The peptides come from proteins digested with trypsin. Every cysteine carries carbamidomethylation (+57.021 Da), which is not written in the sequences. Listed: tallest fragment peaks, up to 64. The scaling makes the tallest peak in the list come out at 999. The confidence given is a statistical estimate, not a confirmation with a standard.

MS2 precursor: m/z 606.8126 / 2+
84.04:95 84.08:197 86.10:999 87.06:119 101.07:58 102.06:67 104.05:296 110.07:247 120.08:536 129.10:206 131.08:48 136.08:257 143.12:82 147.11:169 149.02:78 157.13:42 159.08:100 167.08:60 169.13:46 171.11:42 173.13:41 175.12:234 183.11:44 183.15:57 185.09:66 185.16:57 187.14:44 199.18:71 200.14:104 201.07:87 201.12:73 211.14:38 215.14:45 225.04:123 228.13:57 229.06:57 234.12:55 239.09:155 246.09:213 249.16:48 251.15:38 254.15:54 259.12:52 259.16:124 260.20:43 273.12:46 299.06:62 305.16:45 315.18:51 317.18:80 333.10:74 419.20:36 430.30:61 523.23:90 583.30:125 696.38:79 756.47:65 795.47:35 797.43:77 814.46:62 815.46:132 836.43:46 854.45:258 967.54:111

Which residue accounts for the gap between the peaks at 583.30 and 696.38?
Measured gap 113.08 versus residue mass 113.08: a match to leucine or isoleucine (L/I).

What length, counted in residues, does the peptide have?
It contains 10 residues.

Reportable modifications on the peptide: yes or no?
No modification to report.

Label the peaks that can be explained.
y1 +R (175.12); y4 +FNF (583.30); y5 +I (696.38); y6 +T (797.43); y7 +G (854.45); y8 +L (967.54); b2 +MN (246.09); y2-NH3 (305.16); y7-H2O (836.43); b2-NH3 (229.06); int. GT-CO (131.08); int. LG-CO (143.12); int. GT (159.08); int. LG (171.11); int. TI-CO (187.14); int. NL-CO (200.14); int. TI (215.14); int. NL (228.13); immonium L/I (86.10); immonium N (87.06); immonium M (104.05); immonium F (120.08)

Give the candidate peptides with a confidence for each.
MNLGTIFNFR
Confidence: 99%

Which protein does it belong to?
Putative bax inhibitor (A0A3Q0KF54), residues 1 to 10.